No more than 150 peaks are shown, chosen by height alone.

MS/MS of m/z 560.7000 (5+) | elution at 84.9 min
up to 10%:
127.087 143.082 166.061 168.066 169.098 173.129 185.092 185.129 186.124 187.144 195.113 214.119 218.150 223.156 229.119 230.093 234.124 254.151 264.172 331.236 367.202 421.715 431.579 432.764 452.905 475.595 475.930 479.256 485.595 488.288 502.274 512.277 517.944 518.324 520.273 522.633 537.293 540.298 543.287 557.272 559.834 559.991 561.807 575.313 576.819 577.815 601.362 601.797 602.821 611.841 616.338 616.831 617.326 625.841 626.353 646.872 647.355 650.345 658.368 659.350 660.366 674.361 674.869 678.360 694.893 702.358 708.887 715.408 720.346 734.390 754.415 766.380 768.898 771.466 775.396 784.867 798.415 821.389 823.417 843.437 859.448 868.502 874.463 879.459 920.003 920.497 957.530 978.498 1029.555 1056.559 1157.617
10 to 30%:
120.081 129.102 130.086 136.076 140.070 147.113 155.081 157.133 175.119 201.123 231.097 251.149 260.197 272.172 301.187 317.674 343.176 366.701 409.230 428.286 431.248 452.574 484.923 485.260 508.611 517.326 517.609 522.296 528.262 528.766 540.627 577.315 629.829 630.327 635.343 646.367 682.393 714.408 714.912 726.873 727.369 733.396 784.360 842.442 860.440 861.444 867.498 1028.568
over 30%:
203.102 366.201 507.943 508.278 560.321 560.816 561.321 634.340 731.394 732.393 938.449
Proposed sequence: TEEQGIPRPLHPPPPPPVQ(+0.98)PPQHPR - likely or TEEQGIPRPLHPPPPPPVQPPQHPR picked at isotope +1 - unlikely
The extra dalton could be deamidation or an isotope peak.
Protein: Apoptotic chromatin condensation inducer in the nucleus (ACIN1, Q9UKV3) | Location: 1108-1132 | Measured neutral mass: 2798.464 Da
Labelled peaks (best match): 731.394 y6 | 366.201 y6++ | 634.340 y5 | 732.393 y6 M+1 | 203.102 a2 | 366.701 y6++ M+1 | 629.829 b11++ | 231.097 b2 | 484.923 b13+++ | 630.327 b11++ M+1 | 485.260 b13+++ M+1 | 175.119 y1 | 635.343 y5 M+1 | 272.172 y2 | 317.674 y5++ | 726.873 b13++ | 452.574 b12+++ | 733.396 y6 M+2 | 860.440 y7 | 409.230 y3 | 577.315 y10++ | 727.369 b13++ M+1 | 617.326 internal PPPPVQ(+0.98) | 577.815 y10++ M+1 | 452.905 b12+++ M+1 | 647.355 b18+++ | 1056.559 y9 | 488.288 internal PPPPV | 537.293 y4 | 678.360 b12++ | 674.361 y12++ | 625.841 y11++ | 367.202 y6++ M+2 | 520.273 y9-NH3++ | 674.869 y12++ M+1 | 485.595 b13+++ M+2

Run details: Sample: Homo sapiens. Sample details: run type: fraction series; strain: HEK293; material: cells; dose: 250 µg peptide; fraction: 06. Digestion: trypsin. Dissociation method: HCD.